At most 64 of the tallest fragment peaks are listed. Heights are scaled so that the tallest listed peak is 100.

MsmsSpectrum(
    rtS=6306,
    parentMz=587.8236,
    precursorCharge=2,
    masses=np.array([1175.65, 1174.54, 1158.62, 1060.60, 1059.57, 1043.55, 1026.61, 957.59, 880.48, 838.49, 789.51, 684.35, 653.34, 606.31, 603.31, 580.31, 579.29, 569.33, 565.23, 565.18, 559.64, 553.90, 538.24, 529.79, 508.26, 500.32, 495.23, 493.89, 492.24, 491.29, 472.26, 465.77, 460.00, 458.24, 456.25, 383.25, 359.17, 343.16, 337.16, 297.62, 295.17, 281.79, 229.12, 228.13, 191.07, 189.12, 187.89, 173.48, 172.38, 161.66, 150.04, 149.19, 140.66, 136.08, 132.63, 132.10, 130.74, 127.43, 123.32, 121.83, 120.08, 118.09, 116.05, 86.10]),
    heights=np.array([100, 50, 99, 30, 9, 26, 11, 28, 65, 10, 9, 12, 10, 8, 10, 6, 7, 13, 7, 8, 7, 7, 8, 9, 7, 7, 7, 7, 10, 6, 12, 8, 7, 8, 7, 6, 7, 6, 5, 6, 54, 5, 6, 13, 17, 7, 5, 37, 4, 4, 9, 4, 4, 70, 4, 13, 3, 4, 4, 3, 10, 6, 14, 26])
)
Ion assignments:
86.10,immonium L/I
132.10,y1
136.08,immonium Y
228.13,b2
295.17,y2
343.16,int. NID
456.25,b4
491.29,y4
569.33,b5
606.31,y5
684.35,b6
880.48,b8
1043.55,b9
Peptide: INIDIDPVYL
Match confidence: 99%
PTMs: none | Chemical formula: C55H87N11O17 | Calculated mass: 1173.6281 Da | Intensity explained: 32% | Bond coverage: 6 of 9 | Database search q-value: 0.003 | Species: Homo sapiens | Observed mass: 1173.633 Da | Residues the ladder does not order: I1-N2, I3-D4, P7-V8

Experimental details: The sample was sourced from Homo sapiens. Sample conditions: run type: fraction series; strain: SK-N-MC expressing HLA-A*02:01; material: cells; health: Ewing sarcoma; treatment: untreated; extract: HLA class I peptides (bb7.2 immunoprecipitation); fraction: 6. Digestion protocol: none (no protease). Data were collected on Orbitrap Fusion.